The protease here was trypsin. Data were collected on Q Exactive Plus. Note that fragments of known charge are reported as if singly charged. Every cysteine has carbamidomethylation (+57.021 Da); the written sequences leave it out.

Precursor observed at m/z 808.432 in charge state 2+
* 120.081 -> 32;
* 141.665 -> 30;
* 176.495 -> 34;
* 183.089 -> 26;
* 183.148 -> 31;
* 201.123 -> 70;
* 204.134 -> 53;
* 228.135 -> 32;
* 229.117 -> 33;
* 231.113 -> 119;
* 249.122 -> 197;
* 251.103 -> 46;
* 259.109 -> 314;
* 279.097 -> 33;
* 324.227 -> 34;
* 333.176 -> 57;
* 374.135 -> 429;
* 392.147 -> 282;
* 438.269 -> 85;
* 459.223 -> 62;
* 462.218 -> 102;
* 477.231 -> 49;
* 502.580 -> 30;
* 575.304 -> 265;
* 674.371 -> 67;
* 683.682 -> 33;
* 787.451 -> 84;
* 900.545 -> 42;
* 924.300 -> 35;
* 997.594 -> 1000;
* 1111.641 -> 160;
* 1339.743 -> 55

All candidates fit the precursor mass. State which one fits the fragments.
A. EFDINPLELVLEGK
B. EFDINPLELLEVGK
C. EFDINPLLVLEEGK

C

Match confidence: very high
Peak annotations:
204.134	y2
333.176	y3
462.218	y4
575.304	y5
674.371	y6
787.451	y7
900.545	y8
997.594	y9
1111.641	y10
1339.743	y12
392.147	b3
259.109	b2-H2O
374.135	b3-H2O
249.122	a2
201.123	int. DI-CO
228.135	int. IN
229.117	int. DI
324.227	int. PLL
438.269	int. INPL
120.081	Imm-F